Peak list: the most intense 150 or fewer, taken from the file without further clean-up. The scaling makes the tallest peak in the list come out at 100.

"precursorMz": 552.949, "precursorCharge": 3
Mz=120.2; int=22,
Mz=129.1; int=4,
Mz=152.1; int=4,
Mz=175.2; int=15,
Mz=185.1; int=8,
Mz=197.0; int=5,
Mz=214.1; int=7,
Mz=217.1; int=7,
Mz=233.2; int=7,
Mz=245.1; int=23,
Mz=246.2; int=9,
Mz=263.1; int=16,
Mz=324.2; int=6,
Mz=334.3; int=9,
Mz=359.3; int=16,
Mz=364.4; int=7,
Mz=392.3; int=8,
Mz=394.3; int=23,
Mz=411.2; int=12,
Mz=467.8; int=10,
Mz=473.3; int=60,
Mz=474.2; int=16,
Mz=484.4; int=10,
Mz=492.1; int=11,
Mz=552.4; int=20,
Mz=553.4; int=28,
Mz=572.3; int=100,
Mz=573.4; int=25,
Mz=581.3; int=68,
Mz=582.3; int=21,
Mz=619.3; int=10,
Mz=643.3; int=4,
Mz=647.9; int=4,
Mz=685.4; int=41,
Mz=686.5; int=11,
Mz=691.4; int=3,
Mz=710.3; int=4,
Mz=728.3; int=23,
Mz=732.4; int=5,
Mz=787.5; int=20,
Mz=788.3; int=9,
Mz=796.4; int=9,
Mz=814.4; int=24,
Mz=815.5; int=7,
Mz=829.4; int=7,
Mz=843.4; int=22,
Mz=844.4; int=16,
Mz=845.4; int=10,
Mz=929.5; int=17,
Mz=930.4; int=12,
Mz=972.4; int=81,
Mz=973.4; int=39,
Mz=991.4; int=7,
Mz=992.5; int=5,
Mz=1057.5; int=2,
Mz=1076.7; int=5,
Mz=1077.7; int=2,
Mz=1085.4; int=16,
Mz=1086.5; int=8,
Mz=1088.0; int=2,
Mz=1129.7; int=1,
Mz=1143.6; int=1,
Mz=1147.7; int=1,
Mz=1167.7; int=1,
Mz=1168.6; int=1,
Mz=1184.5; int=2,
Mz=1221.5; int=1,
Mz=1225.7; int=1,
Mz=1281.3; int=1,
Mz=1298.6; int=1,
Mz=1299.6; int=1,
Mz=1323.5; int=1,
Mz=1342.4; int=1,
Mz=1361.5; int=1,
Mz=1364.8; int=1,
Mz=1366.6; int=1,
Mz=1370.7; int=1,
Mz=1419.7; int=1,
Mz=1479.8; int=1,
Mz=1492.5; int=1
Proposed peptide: [+42.0106]-HSGSVAFDEIVNIAR 0.65 / anything else 0.35
Observed mass: 1655.825 Da
Fragment assignments: 175.2: y(1); 246.2: y(2); 359.3: y(3); 473.3: y(4); 572.3: y(5); 685.4: y(6); 814.4: y(7); 929.5: y(8); 1076.7: y(9); 1147.7: y(10); 324.2: b(3); 411.2: b(4); 581.3: b(6); 728.3: b(7); 843.4: b(8); 972.4: b(9); 1085.4: b(10); 1184.5: b(11); 1298.6: b(12); 492.1: b(5)-H2O; 710.3: b(7)-H2O; 152.1: a(1); 120.2: Imm-F; 474.2: y(4) M+1; 573.4: y(5) M+1; 582.3: b(6) M+1; 686.5: y(6) M+1; 815.5: y(7) M+1; 930.4: y(8) M+1; 973.4: b(9) M+1; 1077.7: y(9) M+1; 1086.5: b(10) M+1

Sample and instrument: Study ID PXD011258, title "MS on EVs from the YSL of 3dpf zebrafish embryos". The analysed material came from Danio rerio. Conditions of this sample: material: extracellular vesicles. Proteolytic enzyme: trypsin. The peptide ions were fragmented by HCD; the mass spectrometer was LTQ Orbitrap. Fragment m/z values are accurate only to about 0.5.